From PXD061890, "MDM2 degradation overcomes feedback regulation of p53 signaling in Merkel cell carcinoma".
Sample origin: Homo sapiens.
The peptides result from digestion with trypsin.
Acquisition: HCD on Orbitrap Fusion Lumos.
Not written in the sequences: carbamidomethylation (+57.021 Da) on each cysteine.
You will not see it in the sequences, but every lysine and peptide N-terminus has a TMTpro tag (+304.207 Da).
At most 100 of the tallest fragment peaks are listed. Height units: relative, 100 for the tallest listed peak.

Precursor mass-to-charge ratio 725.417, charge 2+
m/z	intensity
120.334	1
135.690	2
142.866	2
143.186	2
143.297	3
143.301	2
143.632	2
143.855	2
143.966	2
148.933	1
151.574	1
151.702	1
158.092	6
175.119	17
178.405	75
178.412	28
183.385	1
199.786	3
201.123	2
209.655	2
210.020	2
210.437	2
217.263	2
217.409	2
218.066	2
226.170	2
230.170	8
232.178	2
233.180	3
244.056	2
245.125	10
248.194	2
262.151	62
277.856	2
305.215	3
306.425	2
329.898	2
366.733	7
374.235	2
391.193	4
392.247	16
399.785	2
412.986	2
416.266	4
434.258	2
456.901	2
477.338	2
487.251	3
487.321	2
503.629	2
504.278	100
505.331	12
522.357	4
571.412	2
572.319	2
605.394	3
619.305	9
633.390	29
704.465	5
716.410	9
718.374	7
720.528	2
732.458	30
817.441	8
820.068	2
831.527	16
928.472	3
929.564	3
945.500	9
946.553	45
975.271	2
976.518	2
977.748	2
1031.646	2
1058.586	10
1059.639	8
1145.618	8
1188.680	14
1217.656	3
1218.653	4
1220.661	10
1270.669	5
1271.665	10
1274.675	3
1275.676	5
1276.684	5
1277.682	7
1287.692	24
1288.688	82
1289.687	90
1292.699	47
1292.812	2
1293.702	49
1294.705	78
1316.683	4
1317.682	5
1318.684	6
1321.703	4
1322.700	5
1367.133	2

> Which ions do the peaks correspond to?
m/z 175.119: y1 +R
m/z 262.151: y2 +S
m/z 391.193: y3 +E
m/z 504.278: y4 +L
m/z 619.305: y5 +D
m/z 718.374: y6 +V
m/z 817.441: y7 +V
m/z 945.500: y8 +Q
m/z 1058.586: y9 +L
m/z 392.247: b1 +S
m/z 505.331: b2 +L
m/z 633.390: b3 +Q
m/z 732.458: b4 +V
m/z 831.527: b5 +V
m/z 946.553: b6 +D
m/z 1059.639: b7 +L
m/z 1188.680: b8 +E
m/z 158.092: y1-NH3
m/z 245.125: y2-NH3
m/z 487.251: y4-NH3
m/z 928.472: y8-NH3
m/z 487.321: b2-H2O
m/z 477.338: a2
m/z 605.394: a3
m/z 704.465: a4
m/z 1031.646: a7
m/z 716.410: parent-H2O(2+)
m/z 305.215: tag ion

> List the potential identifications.
1. SLQVVDLESR (prob. 99%)

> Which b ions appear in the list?
b1, b2, b3, b4, b5, b6, b7 and b8.

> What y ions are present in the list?
y1, y2, y3, y4, y5, y6, y7, y8 and y9.

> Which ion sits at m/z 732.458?
m/z 732.458 = b4; the first 4 residues (SLQV), charge 1+.